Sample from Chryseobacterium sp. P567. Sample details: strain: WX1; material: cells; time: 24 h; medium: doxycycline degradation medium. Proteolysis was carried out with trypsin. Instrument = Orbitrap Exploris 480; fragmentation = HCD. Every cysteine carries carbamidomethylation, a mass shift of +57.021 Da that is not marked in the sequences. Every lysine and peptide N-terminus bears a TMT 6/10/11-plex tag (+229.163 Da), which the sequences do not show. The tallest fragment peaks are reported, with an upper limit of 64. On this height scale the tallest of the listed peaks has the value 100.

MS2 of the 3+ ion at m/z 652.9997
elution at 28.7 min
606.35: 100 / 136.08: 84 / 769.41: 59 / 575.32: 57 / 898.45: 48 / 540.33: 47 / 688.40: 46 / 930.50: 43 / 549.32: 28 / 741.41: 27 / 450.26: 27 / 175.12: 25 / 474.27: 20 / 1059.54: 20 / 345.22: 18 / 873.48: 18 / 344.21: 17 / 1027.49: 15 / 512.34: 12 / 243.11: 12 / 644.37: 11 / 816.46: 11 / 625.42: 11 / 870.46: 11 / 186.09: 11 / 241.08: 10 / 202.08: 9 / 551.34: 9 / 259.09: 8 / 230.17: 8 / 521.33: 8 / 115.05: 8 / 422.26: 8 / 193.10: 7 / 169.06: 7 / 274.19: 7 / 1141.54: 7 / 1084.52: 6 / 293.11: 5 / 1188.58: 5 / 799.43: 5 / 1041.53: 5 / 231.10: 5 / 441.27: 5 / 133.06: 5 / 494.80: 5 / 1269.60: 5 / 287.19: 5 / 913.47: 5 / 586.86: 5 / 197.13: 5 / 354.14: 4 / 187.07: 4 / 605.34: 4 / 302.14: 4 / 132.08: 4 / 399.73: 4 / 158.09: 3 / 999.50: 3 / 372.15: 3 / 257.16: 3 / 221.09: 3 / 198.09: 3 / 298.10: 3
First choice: GYVGYEEGGQLTEAVR (99%)
Chemical formula: C83[13C]4H134N21[15N]O29
Calculated mass: 1955.9792 Da
Intensity explained: 84%
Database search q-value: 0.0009
Observed mass: 1955.977 Da
Annotated peaks: 115.05: internal-GG, 136.08: Imm-Y, 158.09: y1-NH3, 169.06: internal-EG-H2O, 175.12: y1, 186.09: internal-GQ, 187.07: internal-EG, 193.10: internal-GY-CO, 221.09: internal-GY, 230.17: cleaved tag, 231.10: internal-TE, 241.08: internal-EE-H2O, 243.11: internal-GGQ, 257.16: y2-NH3, 259.09: internal-EE, 274.19: y2, 287.19: b1, 293.11: internal-YE, 302.14: internal-TEA, 345.22: y3, 372.15: internal-EGGQ, 399.73: y7-H2O++, 422.26: a2, 450.26: b2, 474.27: y4, 521.33: a3, 549.32: b3, 575.32: y5, 606.35: b4, 688.40: y6, 741.41: a5, 769.41: b5, 799.43: y7-NH3, 816.46: y7, 870.46: a6, 873.48: y8, 898.45: b6, 913.47: y9-NH3, 930.50: y9, 999.50: a7, 1027.49: b7, 1041.53: y10-H2O, 1059.54: y10, 1084.52: b8, 1141.54: b9, 1188.58: y11, 1269.60: b10